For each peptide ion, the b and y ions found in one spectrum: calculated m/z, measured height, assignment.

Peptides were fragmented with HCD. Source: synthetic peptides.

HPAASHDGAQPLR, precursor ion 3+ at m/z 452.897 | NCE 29
610.31[1000] "y12++"
447.23[533] "y8++"
641.37[292] "y6"
385.26[224] "y3"
756.40[190] "y7"
561.79[189] "y11++"
235.12[166] "b2"
526.27[145] "y10++"
358.66[141] "b7++"
175.12[103] "y1"
601.28[100] "b6"
301.15[94] "b6++"
464.23[87] "b5"
486.72[76] "b10++"
387.17[67] "b8++"
422.69[65] "b9++"
193.13[65] "y3++"

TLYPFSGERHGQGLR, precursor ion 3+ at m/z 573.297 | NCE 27
670.84[1000] "y12++"
752.38[600] "y13++"
215.14[238] "b2"
622.32[89] "y11++"
622.32[89] "b5"
548.78[47] "y10++"
378.20[41] "b3"
505.27[28] "y9++"
175.12[22] "y1"
808.92[17] "y14++"
412.24[11] "y7++"
709.36[6] "b6"

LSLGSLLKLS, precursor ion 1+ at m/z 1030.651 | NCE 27
925.61[1000] "b9"
571.34[286] "b6"
812.52[268] "b8"
684.43[236] "b7"
347.23[174] "y3"
460.31[137] "y4"
458.26[97] "b5"
371.23[95] "b4"
830.53[57] "y8"
717.45[55] "y7"
573.40[44] "y5"
660.43[29] "y6"
917.57[26] "y9"
314.21[21] "b3"
201.12[13] "b2"

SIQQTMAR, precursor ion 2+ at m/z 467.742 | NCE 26
734.36[1000] "y6"
606.30[493] "y5"
201.12[300] "b2"
478.24[300] "y4"
367.68[273] "y6++"
246.16[136] "y2"
377.20[118] "y3"
329.18[91] "b3"
175.12[64] "y1"
424.23[26] "y7++"
457.24[17] "b4"
558.29[11] "b5"
239.63[7] "y4++"
303.66[5] "y5++"

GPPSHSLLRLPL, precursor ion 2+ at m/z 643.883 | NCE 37
1132.68[1000] "y10"
155.08[410] "b2"
811.54[407] "y7"
1035.63[296] "y9"
948.60[244] "y8"
615.37[166] "y11++"
229.15[160] "y2"
724.51[119] "y6"
498.34[82] "y4"
611.42[80] "y5"
252.13[76] "b3"
474.80[67] "y8++"
566.85[57] "y10++"
473.27[55] "b9++"
339.17[34] "b4"
476.23[33] "b5"
945.53[31] "b9"
342.24[21] "y3"
676.34[20] "b7"
1058.61[19] "b10"
518.32[17] "y9++"
563.26[16] "b6"
529.81[15] "b10++"
578.34[15] "b11++"
132.10[14] "y1"
789.43[9] "b8"

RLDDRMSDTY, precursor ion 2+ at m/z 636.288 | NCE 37
495.23[1000] "b8++"
385.22[384] "b3"
500.25[357] "b4"
887.36[254] "y7"
182.08[222] "y1"
772.33[189] "y6"
328.68[157] "b5++"
283.13[129] "y2"
1002.38[99] "y8"
1115.47[93] "y9"
437.71[81] "b7++"
545.75[66] "b9++"
270.19[53] "b2"
394.20[27] "b6++"
656.35[26] "b5"

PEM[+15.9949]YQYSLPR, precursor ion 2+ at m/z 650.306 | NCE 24
1073.51[1000] "y8"
635.35[848] "y5"
926.47[799] "y7"
272.17[785] "y2"
227.10[687] "b2"
374.14[639] "b3"
763.41[504] "y6"
472.29[488] "y4"
665.26[352] "b5"
385.26[282] "y3"
1202.55[276] "y9"
1028.44[172] "b8"
828.32[172] "b6"
537.20[163] "b4"
601.78[163] "y9++"
537.26[129] "y8++"
915.36[107] "b7"
175.12[89] "y1"